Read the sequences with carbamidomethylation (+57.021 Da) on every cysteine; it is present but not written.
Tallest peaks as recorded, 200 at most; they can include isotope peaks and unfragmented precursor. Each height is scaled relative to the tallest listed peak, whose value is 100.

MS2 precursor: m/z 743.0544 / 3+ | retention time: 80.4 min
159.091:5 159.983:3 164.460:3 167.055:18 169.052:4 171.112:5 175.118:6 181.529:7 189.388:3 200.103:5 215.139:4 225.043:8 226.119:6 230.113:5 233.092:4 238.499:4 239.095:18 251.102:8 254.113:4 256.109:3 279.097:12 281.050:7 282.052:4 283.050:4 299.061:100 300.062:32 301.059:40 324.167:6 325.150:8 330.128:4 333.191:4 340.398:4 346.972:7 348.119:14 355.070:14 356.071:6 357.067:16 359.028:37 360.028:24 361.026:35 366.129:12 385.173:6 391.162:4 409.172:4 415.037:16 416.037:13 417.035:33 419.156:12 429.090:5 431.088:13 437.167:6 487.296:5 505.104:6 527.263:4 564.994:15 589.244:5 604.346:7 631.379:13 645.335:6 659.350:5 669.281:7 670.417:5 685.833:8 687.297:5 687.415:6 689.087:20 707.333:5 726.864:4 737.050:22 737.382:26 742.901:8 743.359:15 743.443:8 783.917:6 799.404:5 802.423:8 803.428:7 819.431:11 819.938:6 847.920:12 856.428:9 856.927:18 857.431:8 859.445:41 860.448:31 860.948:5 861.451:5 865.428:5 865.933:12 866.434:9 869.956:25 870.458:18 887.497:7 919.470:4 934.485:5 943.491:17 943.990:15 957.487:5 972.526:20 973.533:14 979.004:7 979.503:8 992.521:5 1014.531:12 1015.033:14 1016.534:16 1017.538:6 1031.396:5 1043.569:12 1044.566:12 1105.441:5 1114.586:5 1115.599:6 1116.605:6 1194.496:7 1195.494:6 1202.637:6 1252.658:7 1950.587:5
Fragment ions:
* 737.382 = parent-H2O^3 13C
* 869.956 = y16^2
* 737.050 = parent-H2O^3
* 870.458 = y16^2 13C
* 943.491 = y17^2
* 1016.534 = y9
* 943.990 = y17^2 13C
* 1015.033 = y19^2 13C
* 1014.531 = y19^2
* 819.431 = y15^2
* 979.503 = y18^2 13C
* 325.150 = b4-NH3
* 1252.658 = y11
* 979.004 = y18^2
* 887.497 = y8
* 783.917 = y14^2
* 1017.538 = y9 13C
* 1116.605 = y10 13C
* 1115.599 = y10
* 175.118 = y1
* 819.938 = y15^2 13C
* 687.415 = y6
* 324.167 = b4-H2O
* 487.296 = y4
* 934.485 = y17-H2O^2
* 957.487 = b10-H2O
* 200.103 = b2
* 254.113 = b3-NH3
Likeliest peptide: QAAAFTASVQHVEAELSAQIR (confidence 99%)
Modifications: none | Formula: C96H155N29O32 | Precursor mass error: +0.9 ppm | Cleavages seen: 13 of 20 | Protein's organism: Homo sapiens | Observed mass: 2226.141 Da

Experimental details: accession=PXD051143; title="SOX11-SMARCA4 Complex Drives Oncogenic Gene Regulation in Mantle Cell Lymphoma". The specimen is from Homo sapiens. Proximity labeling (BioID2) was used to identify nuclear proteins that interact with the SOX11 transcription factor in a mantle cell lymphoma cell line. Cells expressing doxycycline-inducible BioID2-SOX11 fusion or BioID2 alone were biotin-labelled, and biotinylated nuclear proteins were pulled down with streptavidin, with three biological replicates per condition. Sample details: strain: JVM2; material: nuclear protein extract; genotype: BioID2 only (control); treatment: doxycycline 0.1 ug/mL and biotin 50 uM; time: 24 h; extract: streptavidin pull-down of biotinylated proteins. Digestion protease: trypsin. Which instrument and fragmentation? Orbitrap Fusion Lumos and HCD.